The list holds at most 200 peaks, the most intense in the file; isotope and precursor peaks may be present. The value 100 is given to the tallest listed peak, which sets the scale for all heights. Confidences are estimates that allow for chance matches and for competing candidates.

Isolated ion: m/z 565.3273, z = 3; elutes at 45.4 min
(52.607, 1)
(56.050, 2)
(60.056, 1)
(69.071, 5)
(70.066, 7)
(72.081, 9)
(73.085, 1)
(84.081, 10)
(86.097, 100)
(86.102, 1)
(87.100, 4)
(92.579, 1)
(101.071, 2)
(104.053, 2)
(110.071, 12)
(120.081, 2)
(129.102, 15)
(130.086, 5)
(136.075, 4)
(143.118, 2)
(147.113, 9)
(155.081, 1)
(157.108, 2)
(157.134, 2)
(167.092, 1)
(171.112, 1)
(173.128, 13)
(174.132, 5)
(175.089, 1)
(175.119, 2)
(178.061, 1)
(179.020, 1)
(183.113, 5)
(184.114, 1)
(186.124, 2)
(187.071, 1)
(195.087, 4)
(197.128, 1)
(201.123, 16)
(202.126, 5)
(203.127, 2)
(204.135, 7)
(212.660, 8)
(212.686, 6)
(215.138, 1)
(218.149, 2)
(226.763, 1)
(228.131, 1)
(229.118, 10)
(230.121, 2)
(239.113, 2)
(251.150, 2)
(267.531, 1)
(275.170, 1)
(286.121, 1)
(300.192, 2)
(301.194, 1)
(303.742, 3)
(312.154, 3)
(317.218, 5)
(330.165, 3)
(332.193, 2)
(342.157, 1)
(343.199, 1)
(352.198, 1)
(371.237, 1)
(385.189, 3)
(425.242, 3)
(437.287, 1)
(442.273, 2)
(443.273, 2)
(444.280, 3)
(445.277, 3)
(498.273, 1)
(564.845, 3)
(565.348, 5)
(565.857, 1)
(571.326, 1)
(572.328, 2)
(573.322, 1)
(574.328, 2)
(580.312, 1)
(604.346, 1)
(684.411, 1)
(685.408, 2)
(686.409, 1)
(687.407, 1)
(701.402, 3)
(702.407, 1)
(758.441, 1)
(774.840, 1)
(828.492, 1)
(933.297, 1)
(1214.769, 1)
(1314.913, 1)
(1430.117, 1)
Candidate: IDLTLHTAKPGMVIGK
Reliability: strong
Formula: C76H132N20O21S
Explained intensity: 67%
Bonds covered: 7 of 15
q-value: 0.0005
Protein match: Small ribosomal subunit protein uS3 (rpsC, A0A3F3H220)
Identified fragments:
- imm. L/I, 86.097
- a2, 201.123
- y1-H2O, 129.102
- imm. H, 110.071
- b2, 229.118
- imm. K-NH3, 84.081
- y1, 147.113
- imm. V, 72.081
- y2, 204.135
- imm. P, 70.066
- y1-NH3, 130.086
- a2 iso1, 202.126
- y3, 317.218
- imm. L/I iso1, 87.100
- y7, 701.402
- int DLT-H2O, 312.154
- b4-H2O, 425.242
- int DLT, 330.165
- int PGMV, 385.189
- y2-H2O, 186.124
- int HT, 239.113
- imm. M, 104.053
- y3-NH3, 300.192
- int LH, 251.150
- int IG-CO, 143.118
- b11^2, 574.328
- a2 iso2, 203.127
- b2 iso1, 230.121
- int PGM, 286.121
- int TLH, 352.198
- int IG, 171.112
- y7 iso1, 702.407
- int LT-H2O, 197.128
- int LT, 215.138
- int PG, 155.081
- int PGMVI, 498.273
- imm. V iso1, 73.085
- y6, 604.346
- y3-NH3 iso1, 301.194

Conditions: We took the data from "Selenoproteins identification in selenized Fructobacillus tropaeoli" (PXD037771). The sample was prepared from Fructobacillus tropaeoli. Sample details: strain: CRL 2034; material: cell-free extract; medium: MRSf; time: 24 h growth; extract: size-exclusion chromatography selenium peak fraction, trypsin digest. Protein digestion was performed with trypsin. Fragment spectra were generated by HCD and measured on Q Exactive HF.